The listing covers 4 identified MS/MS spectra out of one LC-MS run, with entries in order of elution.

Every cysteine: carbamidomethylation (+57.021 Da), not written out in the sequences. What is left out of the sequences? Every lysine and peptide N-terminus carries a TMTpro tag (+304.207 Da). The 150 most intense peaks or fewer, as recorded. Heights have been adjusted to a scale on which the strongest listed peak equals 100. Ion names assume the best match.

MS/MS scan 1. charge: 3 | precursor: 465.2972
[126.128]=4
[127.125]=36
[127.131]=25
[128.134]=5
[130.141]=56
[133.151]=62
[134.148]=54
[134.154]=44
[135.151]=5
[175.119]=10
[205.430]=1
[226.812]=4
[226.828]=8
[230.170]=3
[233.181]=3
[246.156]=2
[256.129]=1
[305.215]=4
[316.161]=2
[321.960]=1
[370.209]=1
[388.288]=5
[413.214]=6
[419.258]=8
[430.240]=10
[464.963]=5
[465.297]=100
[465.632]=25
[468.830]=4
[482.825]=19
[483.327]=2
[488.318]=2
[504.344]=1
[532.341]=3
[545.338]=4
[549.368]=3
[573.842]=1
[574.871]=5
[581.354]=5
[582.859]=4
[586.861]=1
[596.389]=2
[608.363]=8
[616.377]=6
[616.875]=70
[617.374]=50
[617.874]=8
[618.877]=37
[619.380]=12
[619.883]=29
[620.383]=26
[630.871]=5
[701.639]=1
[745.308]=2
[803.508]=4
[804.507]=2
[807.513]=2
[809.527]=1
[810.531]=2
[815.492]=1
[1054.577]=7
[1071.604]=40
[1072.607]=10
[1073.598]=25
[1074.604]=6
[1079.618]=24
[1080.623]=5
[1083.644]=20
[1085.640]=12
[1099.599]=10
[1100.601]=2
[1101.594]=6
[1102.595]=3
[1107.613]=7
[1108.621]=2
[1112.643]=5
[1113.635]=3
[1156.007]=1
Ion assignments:
ion	m/z
y1 +R	175.12
y2 +A	246.16
y4 +PS	430.24
y6 2+ +LK	488.32
b1 +N	419.26
b2 +L	532.34
b3 2+ +K	482.83
b5 2+ +PS	574.87
y3-NH3	316.16
y4-NH3	413.21
a2	504.34
prec 3+	465.30
cleaved tag	305.22
tag reporter	126.13
tag reporter	127.13
tag reporter	127.13
tag reporter	128.13
tag reporter	130.14
tag reporter	133.15
tag reporter	134.15
tag reporter	134.15
tag reporter	135.15
prec 3+ 13C	465.63
b3 2+ 13C	483.33
Leading candidate: NLKPSAR (very likely, 95%)
Calculated monoisotopic mass: 1392.8698 Da
Precursor mass error: -0.0 ppm
Neutral mass: 1392.870 Da

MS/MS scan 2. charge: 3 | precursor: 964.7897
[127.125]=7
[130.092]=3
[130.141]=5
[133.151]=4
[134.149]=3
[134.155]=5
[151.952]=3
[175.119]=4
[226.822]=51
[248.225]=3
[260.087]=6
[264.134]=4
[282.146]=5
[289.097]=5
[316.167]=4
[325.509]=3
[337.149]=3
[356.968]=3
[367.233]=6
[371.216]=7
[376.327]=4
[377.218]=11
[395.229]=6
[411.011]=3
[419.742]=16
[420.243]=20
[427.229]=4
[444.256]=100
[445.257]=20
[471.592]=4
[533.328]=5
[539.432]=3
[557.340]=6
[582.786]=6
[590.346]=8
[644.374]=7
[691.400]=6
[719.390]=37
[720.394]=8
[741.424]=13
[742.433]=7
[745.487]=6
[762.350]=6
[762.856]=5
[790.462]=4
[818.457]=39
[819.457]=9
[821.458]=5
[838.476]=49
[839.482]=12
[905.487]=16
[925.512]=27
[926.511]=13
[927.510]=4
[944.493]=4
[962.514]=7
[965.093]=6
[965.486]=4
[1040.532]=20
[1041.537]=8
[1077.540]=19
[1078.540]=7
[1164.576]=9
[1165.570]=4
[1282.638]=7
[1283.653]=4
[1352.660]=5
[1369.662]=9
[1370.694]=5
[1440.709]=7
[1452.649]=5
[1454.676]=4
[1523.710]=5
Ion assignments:
ion	m/z
y1 +R	175.12
y4 +PTA	444.26
y5 +I	557.34
y6 +S	644.37
y7 +P	741.42
y7 2+	371.22
y8 +P	838.48
y8 2+	419.74
y9 +S	925.51
y10 +D	1040.53
y12 +NQ	1282.64
y13 +S	1369.66
y14 +A	1440.71
b1 +D	420.24
b2 +L	533.33
b3 +G	590.35
b4 +E	719.39
b5 +V	818.46
b6 +S	905.49
b7 +G	962.51
b8 +D	1077.54
b9 +S	1164.58
b11 +CQ	1452.65
b12 +A	1523.71
y4-NH3	427.23
y8-NH3	821.46
y13-NH3	1352.66
b7-H2O	944.49
a5	790.46
internal SGD	260.09
internal SPP-H2O	264.13
internal SPP	282.15
internal CQ	289.10
internal PPSI	395.23
tag reporter	127.13
tag reporter	130.14
tag reporter	133.15
tag reporter	134.15
tag reporter	134.16
y4 13C	445.26
b4 13C	720.39
y7 13C	742.43
b5 13C	819.46
y8 13C	839.48
y9 13C	926.51
y9 13C2	927.51
y10 13C	1041.54
b8 13C	1078.54
b9 13C	1165.57
Leading candidate: DLGEVSGDSCQASNQDSPPSIPTAR (near certain, 99%)
Calculated monoisotopic mass: 2891.3528 Da
Precursor mass error: -1.9 ppm
Neutral mass: 2891.347 Da

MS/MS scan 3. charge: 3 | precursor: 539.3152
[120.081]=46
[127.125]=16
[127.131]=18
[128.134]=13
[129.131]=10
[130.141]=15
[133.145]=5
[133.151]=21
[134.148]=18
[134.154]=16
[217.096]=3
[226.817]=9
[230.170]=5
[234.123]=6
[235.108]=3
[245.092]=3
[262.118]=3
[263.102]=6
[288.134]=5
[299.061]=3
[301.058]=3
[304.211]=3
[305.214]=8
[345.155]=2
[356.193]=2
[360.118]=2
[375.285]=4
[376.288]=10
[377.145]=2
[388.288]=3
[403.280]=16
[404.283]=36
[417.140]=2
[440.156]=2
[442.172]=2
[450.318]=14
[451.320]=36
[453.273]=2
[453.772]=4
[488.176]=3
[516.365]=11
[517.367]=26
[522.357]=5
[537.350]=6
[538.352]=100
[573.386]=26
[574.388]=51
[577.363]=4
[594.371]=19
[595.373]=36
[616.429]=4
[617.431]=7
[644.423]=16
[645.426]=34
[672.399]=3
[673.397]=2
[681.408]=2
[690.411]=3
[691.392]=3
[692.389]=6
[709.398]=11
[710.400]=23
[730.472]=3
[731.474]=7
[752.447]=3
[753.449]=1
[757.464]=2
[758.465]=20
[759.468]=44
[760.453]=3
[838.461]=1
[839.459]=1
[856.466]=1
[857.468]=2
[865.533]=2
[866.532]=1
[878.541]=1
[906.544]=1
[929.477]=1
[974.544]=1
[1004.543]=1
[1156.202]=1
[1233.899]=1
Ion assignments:
ion	m/z
y1 +K	451.32
y3 +GS	595.37
y4 +D	710.40
y5 +F	857.47
b1 +V	404.28
b2 +L	517.37
b3 +G	574.39
b4 +A	645.43
b5 +N	759.47
b6 +F	906.54
y3-H2O	577.36
y4-H2O	692.39
y5-H2O	839.46
b7-NH3	1004.54
a1	376.29
a4	617.43
a5	731.47
a6	878.54
internal NF-CO	234.12
internal FD-CO	235.11
internal NF	262.12
internal FD	263.10
internal LGAN	356.19
internal NFD	377.15
immonium F	120.08
cleaved tag	305.21
tag reporter	127.13
tag reporter	127.13
tag reporter	128.13
tag reporter	129.13
tag reporter	130.14
tag reporter	133.15
tag reporter	133.15
tag reporter	134.15
tag reporter	134.15
Leading candidate: VLGANFDGSK (near certain, 99%)
Calculated monoisotopic mass: 1614.9227 Da
Precursor mass error: +0.7 ppm
Neutral mass: 1614.924 Da

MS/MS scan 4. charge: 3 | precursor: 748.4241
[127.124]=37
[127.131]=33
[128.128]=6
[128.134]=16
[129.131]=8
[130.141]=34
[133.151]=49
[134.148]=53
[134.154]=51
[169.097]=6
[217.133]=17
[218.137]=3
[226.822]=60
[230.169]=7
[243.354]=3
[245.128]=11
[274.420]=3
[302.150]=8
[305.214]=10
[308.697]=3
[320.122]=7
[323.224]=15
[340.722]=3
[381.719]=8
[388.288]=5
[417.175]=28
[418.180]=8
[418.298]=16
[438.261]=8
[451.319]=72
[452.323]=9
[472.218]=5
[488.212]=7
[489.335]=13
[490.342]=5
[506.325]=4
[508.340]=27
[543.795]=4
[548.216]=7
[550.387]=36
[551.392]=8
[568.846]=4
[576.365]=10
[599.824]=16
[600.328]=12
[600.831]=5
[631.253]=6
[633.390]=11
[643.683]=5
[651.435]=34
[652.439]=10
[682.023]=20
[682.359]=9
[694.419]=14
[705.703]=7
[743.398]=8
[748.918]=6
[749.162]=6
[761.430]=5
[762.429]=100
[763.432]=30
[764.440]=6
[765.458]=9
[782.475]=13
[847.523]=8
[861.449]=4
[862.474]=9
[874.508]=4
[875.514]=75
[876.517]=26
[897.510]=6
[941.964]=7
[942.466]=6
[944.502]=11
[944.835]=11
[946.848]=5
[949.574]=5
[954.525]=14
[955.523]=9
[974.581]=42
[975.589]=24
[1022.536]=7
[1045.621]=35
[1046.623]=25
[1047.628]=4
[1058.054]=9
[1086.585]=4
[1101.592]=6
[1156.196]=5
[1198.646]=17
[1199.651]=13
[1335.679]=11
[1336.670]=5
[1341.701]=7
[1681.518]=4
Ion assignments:
ion	m/z
y1 +K	451.32
y2 +V	550.39
y3 +T	651.44
y4 +M	782.48
y5 +D	897.51
y6 +G	954.53
y7 +F	1101.59
y8 +P	1198.65
y8 2+	599.82
b1 +L	418.30
b2 +A	489.34
b3 +S	576.37
b4 +G	633.39
b5 +E	762.43
b6 +L	875.51
b7 +V	974.58
b8 +A	1045.62
a6	847.52
internal AP	169.10
internal PF-CO	217.13
internal PF	245.13
internal PFG	302.15
internal FGD	320.12
internal PFGD	417.18
internal PFGDM	548.22
cleaved tag	305.21
tag reporter	127.12
tag reporter	127.13
tag reporter	128.13
tag reporter	128.13
tag reporter	129.13
tag reporter	130.14
tag reporter	133.15
tag reporter	134.15
tag reporter	134.15
internal PF-CO 13C	218.14
internal PFGD 13C	418.18
y1 13C	452.32
b2 13C	490.34
y2 13C	551.39
y8 2+ 13C	600.33
y8 2+ 13C2	600.83
y3 13C	652.44
b5 13C	763.43
b5 13C2	764.44
b6 13C	876.52
y6 13C	955.52
b7 13C	975.59
b8 13C	1046.62
b8 13C2	1047.63
y8 13C	1199.65
Leading candidate: LASGELVAPFGDMTVK (near certain, 99%)
Calculated monoisotopic mass: 2242.2528 Da
Precursor mass error: -1.1 ppm
Neutral mass: 2242.250 Da

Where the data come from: The proteins were cleaved with trypsin. Note that the instrument was Orbitrap Fusion Lumos.